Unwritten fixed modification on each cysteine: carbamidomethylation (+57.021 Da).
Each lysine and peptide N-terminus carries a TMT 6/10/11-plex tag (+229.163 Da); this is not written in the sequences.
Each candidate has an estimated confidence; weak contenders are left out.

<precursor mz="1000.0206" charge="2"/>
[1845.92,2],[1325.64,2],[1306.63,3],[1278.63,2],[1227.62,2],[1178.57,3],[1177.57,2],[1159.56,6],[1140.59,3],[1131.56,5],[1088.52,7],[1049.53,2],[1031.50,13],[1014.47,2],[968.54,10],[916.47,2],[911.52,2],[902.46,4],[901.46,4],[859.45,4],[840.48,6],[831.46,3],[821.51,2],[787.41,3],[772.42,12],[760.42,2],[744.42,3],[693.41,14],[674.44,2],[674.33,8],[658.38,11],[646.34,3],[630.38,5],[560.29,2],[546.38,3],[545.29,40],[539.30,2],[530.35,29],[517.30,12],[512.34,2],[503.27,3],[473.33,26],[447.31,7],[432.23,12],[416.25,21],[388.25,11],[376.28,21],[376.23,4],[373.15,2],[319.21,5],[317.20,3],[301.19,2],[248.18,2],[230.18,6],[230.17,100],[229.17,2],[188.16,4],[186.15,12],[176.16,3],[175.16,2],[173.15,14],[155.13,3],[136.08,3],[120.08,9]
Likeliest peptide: WELNSGDGAFYGPK, 99%
Modifications: only the fixed ones | Error: +0.7 ppm | Share of listed intensity explained: 75% | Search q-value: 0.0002 | Protein match: Threonine--tRNA ligase 1, cytoplasmic (TARS1, P26639) | Protein's organism: Homo sapiens | Precursor neutral mass: 1998.027 Da | Order not shown by the fragments: none
Fragment ions:
230.17 tag ion
545.29 b2
530.35 y3
473.33 y2
416.25 b1
376.28 y1
693.41 y4
1031.50 b7
772.42 b4
517.30 a2
388.25 a1
658.38 b3
968.54 y7
120.08 imm(F)
1088.52 b8
1159.56 b9
840.48 y5
630.38 a3
1131.56 a9
859.45 b5
744.42 a4
1306.63 b10
136.08 imm(Y)
1140.59 y9
831.46 a5
1278.63 a10
1227.62 y10
512.34 y3-H2O
916.47 b6
1014.47 b7-NH3
911.52 y6

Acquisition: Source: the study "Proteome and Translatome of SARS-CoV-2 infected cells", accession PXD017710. Species: Homo sapiens. Experimental condition: run type: fraction series; material: cells; fraction: 5. Digestion was done with trypsin. Fragmentation by HCD; spectra measured on Q Exactive HF.